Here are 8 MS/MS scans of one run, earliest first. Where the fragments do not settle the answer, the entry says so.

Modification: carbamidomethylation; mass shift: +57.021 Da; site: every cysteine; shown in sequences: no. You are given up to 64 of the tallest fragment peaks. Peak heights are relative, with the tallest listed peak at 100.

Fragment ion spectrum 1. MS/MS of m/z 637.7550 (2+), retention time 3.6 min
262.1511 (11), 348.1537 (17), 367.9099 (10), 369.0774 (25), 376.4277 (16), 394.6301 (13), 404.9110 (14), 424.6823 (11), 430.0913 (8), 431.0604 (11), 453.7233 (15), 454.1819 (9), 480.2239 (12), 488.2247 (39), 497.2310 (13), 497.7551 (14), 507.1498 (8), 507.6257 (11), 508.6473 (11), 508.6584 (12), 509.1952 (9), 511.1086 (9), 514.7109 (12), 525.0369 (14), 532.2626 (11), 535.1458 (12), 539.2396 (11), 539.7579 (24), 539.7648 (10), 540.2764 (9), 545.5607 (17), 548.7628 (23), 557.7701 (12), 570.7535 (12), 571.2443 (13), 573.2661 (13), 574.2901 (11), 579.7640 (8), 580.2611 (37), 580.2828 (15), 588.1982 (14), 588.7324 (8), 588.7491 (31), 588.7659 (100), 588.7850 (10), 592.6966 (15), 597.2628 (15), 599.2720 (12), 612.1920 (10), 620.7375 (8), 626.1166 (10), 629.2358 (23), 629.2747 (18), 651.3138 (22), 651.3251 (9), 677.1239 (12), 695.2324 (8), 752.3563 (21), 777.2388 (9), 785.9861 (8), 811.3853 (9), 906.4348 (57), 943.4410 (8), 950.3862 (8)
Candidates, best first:
1. SNS(+79.97)PGTASSGSSR (fair)
2. S(+79.97)NSPGTASSGSSR (speculative)
Too few site-determining ions to place the modification firmly.
Marked peaks, taking the likeliest candidate:
| m/z | ion |
|---|---|
| 262.15 | y(2) |
| 580.26 | y(6) |
| 651.31 | y(7) |
| 752.36 | y(8) |
| 906.43 | y(10) |
| 453.72 | y(10)++ |
| 369.08 | b(3) |
| 695.23 | b(7) |
| 488.22 | y(11)-H3PO4++ |
| 597.26 | b(7)-H3PO4 |
| 588.77 | precursor-H3PO4++ |
| 629.24 | precursor-NH3++ |

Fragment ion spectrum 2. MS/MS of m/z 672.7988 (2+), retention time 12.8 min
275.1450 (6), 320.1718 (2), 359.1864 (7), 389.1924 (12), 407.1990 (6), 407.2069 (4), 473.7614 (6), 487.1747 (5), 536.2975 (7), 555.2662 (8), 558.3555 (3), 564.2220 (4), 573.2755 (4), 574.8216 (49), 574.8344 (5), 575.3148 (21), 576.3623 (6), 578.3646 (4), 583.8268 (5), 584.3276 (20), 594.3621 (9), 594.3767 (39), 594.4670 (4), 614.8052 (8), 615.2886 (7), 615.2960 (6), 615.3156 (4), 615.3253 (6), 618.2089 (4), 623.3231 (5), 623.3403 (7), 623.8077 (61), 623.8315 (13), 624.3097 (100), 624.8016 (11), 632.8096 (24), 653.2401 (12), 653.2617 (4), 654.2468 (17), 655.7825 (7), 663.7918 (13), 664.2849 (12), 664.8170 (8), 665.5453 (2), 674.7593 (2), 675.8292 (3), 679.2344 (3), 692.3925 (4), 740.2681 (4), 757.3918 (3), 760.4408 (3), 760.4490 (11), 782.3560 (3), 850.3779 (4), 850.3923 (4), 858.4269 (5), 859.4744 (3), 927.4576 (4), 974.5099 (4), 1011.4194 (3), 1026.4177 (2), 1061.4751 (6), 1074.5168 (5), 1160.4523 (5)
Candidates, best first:
1. RYS(+79.97)PS(+79.97)PPPKR (good)
Marked peaks:
| m/z | ion |
|---|---|
| 594.38 | y(5) |
| 858.43 | y(7) |
| 320.17 | b(2) |
| 487.17 | b(3) |
| 760.45 | y(7)-H3PO4 |
| 927.46 | y(8)-H3PO4 |
| 389.19 | b(3)-H3PO4 |
| 653.24 | b(5)-H3PO4 |
| 623.81 | precursor-H3PO4++ |
| 663.79 | precursor-H2O++ |
| 664.28 | precursor-NH3++ |

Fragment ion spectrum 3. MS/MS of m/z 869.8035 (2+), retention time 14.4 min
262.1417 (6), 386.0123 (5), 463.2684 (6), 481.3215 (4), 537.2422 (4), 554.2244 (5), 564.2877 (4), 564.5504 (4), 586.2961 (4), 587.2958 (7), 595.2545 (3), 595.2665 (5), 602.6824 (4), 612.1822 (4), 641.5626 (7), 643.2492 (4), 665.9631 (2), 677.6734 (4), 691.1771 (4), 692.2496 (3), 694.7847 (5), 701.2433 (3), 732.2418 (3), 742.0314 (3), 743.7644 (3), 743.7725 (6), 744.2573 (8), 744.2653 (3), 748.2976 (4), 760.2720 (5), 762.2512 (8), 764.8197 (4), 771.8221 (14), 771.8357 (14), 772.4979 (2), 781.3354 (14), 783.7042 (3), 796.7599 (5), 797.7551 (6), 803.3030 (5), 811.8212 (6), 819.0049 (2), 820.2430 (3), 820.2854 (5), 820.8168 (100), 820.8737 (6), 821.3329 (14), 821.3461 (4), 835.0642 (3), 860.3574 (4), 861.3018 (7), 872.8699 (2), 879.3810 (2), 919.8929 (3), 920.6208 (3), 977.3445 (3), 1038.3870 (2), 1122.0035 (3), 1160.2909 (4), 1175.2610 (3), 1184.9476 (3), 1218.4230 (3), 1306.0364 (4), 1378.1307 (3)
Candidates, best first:
1. HDGRES(+79.97)FES(+79.97)EEEK (firm)
Marked peaks:
| m/z | ion |
|---|---|
| 701.24 | y(5) |
| 977.34 | y(7) |
| 743.76 | y(11)++ |
| 595.25 | b(5) |
| 762.25 | b(6) |
| 1038.39 | b(8) |
| 732.24 | b(11)++ |
| 796.76 | b(12)++ |
| 879.38 | y(7)-H3PO4 |
| 694.78 | y(11)-H3PO4++ |
| 744.26 | b(6)-H2O |
| 820.82 | precursor-H3PO4++ |
| 861.30 | precursor-NH3++ |
| 744.27 | y(11)++ 13C |

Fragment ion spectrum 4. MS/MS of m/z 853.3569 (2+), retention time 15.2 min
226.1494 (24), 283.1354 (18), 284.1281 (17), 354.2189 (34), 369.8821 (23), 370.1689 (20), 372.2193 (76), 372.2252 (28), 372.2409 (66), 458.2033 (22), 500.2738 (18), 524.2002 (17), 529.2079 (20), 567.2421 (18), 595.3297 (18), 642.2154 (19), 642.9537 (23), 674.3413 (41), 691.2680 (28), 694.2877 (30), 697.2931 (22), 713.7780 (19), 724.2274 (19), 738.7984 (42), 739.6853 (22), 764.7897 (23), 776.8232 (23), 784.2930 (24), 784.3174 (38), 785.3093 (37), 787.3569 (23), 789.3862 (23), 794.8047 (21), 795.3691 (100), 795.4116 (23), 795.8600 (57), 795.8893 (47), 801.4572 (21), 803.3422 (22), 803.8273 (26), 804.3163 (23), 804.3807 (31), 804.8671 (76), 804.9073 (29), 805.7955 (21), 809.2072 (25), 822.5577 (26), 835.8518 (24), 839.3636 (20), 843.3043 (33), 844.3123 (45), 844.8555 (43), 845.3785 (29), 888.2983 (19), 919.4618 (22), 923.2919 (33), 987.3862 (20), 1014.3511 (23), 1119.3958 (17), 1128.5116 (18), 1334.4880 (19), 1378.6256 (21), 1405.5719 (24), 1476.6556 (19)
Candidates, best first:
1. TQAS(+79.97)SSFQDSSQPAGK (tentative)
2. TQASSS(+79.97)FQDSSQPAGK (speculative)
3. T(+79.97)QASSSFQDSSQPAGK (speculative)
4. TQASS(+79.97)SFQDSSQPAGK (speculative)
Too few site-determining ions to place the modification firmly.
Marked peaks, taking the likeliest candidate:
| m/z | ion |
|---|---|
| 372.23 | y(4) |
| 500.27 | y(5) |
| 674.34 | y(7) |
| 789.39 | y(8) |
| 1405.57 | y(13) |
| 738.80 | y(14)++ |
| 642.22 | b(6) |
| 1119.40 | b(10) |
| 1334.49 | b(12) |
| 694.29 | y(13)-H2O++ |
| 1378.63 | y(14)-H3PO4 |
| 283.14 | b(3)-H2O |
| 284.13 | b(3)-NH3 |
| 370.17 | b(4)-H3PO4 |
| 1014.35 | b(9)-H2O |
| 804.38 | precursor-H3PO4++ |
| 844.86 | precursor-NH3++ |

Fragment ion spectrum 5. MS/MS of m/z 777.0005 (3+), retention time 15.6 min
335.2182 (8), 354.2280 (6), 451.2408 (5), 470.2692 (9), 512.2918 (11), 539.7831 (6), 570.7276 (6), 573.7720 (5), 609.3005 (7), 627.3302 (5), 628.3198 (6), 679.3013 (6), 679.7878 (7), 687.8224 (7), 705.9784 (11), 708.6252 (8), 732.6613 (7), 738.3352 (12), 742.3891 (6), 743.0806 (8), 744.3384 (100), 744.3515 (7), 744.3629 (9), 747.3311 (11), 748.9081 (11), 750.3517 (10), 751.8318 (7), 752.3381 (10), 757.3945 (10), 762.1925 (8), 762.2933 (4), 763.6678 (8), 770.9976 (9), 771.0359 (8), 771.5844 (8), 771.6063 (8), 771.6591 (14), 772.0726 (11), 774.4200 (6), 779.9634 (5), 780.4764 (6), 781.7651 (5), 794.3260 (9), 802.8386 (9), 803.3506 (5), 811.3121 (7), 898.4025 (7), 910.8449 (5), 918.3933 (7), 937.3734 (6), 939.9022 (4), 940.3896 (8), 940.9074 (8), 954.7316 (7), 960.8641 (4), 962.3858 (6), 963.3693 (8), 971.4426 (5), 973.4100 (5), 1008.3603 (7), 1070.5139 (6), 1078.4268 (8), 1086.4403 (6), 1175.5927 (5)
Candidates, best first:
1. VPRPPEREDS(+79.97)DNDDDTHVR (good)
Marked peaks:
| m/z | ion |
|---|---|
| 512.29 | y(4) |
| 1086.44 | y(9) |
| 679.79 | b(11)++ |
| 794.33 | b(13)++ |
| 335.22 | b(3)-H2O |
| 687.82 | b(12)-H3PO4++ |
| 744.34 | precursor-H3PO4+++ |
| 771.00 | precursor-H2O+++ |
| 609.30 | internal PPERE |

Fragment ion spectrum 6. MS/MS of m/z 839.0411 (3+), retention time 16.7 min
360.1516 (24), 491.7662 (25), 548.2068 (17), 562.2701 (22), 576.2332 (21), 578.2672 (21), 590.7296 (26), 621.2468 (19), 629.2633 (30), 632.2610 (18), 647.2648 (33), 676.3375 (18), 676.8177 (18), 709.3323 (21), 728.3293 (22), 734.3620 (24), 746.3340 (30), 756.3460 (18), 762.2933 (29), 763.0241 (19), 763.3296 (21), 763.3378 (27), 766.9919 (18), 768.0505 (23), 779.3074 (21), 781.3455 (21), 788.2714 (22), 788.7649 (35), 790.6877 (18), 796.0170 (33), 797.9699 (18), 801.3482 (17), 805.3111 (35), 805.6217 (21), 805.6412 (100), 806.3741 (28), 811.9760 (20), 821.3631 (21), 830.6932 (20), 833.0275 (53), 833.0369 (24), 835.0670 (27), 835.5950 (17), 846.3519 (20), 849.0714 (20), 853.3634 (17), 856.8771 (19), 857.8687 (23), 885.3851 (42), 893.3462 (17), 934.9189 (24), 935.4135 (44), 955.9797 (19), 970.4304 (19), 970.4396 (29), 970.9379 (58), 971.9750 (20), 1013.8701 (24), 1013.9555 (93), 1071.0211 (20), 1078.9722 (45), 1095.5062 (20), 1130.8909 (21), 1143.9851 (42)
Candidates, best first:
1. EVMESAVGNSSGSGQNEES(+79.97)PRKR (tentative)
2. EVMESAVGNSS(+79.97)GSGQNEESPRKR (speculative)
3. EVMESAVGNSSGS(+79.97)GQNEESPRKR (speculative)
4. EVMESAVGNS(+79.97)SGSGQNEESPRKR (speculative)
Too few site-determining ions to place the modification firmly.
Marked peaks, taking the likeliest candidate:
| m/z | ion |
|---|---|
| 1095.51 | y(8) |
| 756.35 | y(13)++ |
| 856.88 | y(15)++ |
| 885.39 | y(16)++ |
| 934.92 | y(17)++ |
| 970.43 | y(18)++ |
| 1013.96 | y(19)++ |
| 1143.99 | y(21)++ |
| 796.02 | y(22)+++ |
| 360.15 | b(3) |
| 576.23 | b(5) |
| 647.26 | b(6) |
| 746.33 | b(7) |
| 629.26 | b(6)-H2O |
| 728.33 | b(7)-H2O |
| 806.37 | precursor-H3PO4+++ |
| 833.03 | precursor-H2O+++ |
| 935.41 | y(17)++ 13C |

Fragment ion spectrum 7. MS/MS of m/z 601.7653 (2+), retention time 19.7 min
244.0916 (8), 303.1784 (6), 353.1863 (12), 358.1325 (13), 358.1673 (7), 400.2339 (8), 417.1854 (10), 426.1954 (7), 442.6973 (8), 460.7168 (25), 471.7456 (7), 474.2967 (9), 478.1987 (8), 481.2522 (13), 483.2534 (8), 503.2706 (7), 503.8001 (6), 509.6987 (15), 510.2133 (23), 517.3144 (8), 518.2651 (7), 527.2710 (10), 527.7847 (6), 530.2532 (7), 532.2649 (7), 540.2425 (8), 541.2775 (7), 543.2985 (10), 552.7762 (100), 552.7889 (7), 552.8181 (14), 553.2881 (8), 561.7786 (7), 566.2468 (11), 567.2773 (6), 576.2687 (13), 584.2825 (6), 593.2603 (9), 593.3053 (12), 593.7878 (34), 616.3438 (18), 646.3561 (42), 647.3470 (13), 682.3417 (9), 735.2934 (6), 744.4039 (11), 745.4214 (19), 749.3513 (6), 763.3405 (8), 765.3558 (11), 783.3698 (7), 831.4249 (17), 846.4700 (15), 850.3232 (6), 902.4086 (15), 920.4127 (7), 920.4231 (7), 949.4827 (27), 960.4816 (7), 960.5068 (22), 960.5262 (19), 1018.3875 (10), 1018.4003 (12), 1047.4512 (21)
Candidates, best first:
1. ALSAS(+79.97)HTDLAH (tentative)
2. ALS(+79.97)ASHTDLAH (speculative)
3. ALSASHT(+79.97)DLAH (speculative)
Too few site-determining ions to place the modification firmly.
Marked peaks, taking the likeliest candidate:
| m/z | ion |
|---|---|
| 1018.40 | y(9) |
| 509.70 | y(9)++ |
| 566.25 | y(10)++ |
| 1047.45 | b(10) |
| 920.42 | y(9)-H3PO4 |
| 460.72 | y(9)-H3PO4++ |
| 765.36 | b(8)-H3PO4 |
| 949.48 | b(10)-H3PO4 |
| 552.78 | precursor-H3PO4++ |
| 593.26 | precursor-NH3++ |
Likely interfering peptide: DQNTVETLQR, 2+, precursor 602.30. Ions: b(2) 244.09, y(2) 303.18, y(5) 646.36, y(6) 745.42, y(7) 846.47, y(8) 960.51

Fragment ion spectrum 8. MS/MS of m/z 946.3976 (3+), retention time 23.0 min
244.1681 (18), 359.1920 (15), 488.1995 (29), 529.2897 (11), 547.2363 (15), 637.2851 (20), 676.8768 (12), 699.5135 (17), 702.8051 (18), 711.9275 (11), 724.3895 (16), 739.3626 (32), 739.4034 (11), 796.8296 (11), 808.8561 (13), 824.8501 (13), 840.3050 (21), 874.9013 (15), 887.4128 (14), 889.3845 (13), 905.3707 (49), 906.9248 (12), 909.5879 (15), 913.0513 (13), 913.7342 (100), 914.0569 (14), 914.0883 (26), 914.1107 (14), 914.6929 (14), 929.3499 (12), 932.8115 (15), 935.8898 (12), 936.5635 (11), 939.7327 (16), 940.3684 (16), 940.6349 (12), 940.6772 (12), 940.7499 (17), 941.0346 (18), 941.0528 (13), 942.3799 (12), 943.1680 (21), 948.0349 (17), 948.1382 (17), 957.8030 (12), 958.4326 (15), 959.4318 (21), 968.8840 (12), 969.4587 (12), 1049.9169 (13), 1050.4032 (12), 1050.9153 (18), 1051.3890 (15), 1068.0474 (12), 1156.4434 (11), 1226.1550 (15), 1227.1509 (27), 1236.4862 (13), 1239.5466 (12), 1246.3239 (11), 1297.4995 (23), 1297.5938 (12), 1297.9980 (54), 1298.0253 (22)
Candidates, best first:
1. DKEDSDELEEGRGGVS(+79.97)EGEPDPADPK (tentative)
2. DKEDS(+79.97)DELEEGRGGVSEGEPDPADPK (speculative)
Too few site-determining ions to place the modification firmly.
Marked peaks, taking the likeliest candidate:
| m/z | ion |
|---|---|
| 244.17 | y(2) |
| 359.19 | y(3) |
| 739.36 | y(7) |
| 488.20 | b(4) |
| 808.86 | b(15)++ |
| 1049.92 | b(19)++ |
| 1297.50 | b(24)++ |
| 913.73 | precursor-H3PO4+++ |
| 1298.00 | b(24)++ 13C |

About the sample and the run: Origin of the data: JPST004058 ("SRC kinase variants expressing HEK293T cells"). Species: Homo sapiens. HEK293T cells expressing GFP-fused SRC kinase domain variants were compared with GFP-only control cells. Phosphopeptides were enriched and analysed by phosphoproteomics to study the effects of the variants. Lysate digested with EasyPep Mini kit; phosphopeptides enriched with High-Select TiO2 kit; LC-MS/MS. Experimental condition: strain: HEK293T; material: cell lysate; extract: TiO2 phosphopeptide enrichment; genotype: GFP only (control). Peptides were generated by digestion with trypsin.